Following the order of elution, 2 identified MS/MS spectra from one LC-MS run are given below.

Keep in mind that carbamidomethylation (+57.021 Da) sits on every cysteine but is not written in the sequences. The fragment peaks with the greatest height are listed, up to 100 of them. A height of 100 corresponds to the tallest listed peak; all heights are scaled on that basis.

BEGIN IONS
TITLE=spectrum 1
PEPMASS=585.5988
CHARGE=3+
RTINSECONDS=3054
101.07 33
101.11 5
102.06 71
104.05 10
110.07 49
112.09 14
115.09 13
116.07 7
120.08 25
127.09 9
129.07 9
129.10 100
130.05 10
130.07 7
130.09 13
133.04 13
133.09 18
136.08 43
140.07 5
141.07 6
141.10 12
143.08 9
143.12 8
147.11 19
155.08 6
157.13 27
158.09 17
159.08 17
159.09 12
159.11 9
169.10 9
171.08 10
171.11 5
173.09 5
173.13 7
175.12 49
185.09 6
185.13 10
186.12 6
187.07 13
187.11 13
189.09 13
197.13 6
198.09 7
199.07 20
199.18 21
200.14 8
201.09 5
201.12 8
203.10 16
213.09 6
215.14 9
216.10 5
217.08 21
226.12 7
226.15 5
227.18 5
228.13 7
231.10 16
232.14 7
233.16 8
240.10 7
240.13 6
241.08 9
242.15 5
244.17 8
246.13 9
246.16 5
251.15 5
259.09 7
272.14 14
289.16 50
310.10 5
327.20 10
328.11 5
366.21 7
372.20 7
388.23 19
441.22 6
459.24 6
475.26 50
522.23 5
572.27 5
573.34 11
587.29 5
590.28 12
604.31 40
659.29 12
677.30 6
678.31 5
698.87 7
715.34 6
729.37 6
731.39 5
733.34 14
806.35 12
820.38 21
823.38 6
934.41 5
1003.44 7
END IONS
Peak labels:
y1 175.12
y2 232.14
y3 289.16
y4 388.23
y5 475.26
y6 604.31
y7 733.34
y8 820.38
b2 186.12
b3 372.20
b4 459.24
b5 590.28
b7 806.35
b8 934.41
y1-NH3 158.09
y3-NH3 272.14
y7-H2O 715.34
b2-NH3 169.10
b4-H2O 441.22
b5-H2O 572.27
b6-H2O 659.29
a1 101.11
imm(Q) 101.07
imm(E) 102.06
imm(M) 104.05
imm(R-NH3) 112.09
imm(W) 159.09
Best hit: KGWSMSEQSEESVGGR picked at isotope +1, 90%
Intensity explained: 38%; Protein: LIM domain and actin-binding protein 1 (LIMA1, Q9UHB6); Residues the ladder does not order: K1-G2, S6-E7

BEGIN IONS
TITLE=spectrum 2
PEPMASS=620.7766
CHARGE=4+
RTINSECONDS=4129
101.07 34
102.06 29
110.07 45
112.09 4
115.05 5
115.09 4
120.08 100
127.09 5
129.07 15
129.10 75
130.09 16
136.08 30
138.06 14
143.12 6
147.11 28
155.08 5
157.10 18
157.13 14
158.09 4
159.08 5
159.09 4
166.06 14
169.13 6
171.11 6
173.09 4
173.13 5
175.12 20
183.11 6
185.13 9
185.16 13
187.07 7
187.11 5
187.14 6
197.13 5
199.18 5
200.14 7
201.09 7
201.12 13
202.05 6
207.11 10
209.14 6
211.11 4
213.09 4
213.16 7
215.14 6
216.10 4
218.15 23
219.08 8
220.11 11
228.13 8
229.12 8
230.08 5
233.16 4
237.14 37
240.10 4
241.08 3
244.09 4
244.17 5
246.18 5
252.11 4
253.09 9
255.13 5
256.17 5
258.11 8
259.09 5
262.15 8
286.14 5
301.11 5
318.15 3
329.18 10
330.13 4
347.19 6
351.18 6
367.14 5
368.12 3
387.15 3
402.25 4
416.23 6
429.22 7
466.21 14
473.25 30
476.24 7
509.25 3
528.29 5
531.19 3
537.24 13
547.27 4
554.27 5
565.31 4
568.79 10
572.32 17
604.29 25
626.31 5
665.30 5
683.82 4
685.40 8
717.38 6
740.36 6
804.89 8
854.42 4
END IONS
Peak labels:
y1 147.11
y2 218.15
y3 347.19
y4 476.24
y5 547.27
y6 604.29
y7 717.38
b2 237.14
b3 351.18
b4 466.21
b5 537.24
b6 665.30
y1-H2O 129.10
y1-NH3 130.09
y2-H2O 200.14
y2-NH3 201.12
y3-H2O 329.18
a2 209.14
a5 509.25
int GAE-H2O 240.10
int GAE 258.11
int NDA 301.11
int AEE 330.13
int HND 367.14
int DHD 368.12
int GAEE 387.15
int DYDH 531.19
imm(Q) 101.07
imm(E) 102.06
imm(H) 110.07
imm(F) 120.08
imm(Y) 136.08
Best hit: VHNDAQSFDYDHDAFLGAEEAK picked at isotope +1, 90%
Intensity explained: 54%; Protein: Calumenin (CALU, O43852); Residues the ladder does not order: V1-H2, S7-F15

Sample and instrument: The sample originates from Homo sapiens. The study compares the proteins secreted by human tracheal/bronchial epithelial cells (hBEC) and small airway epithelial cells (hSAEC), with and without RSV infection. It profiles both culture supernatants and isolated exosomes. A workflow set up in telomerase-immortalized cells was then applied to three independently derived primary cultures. Digestion of the proteins employed trypsin. Fragmentation was carried out by HCD.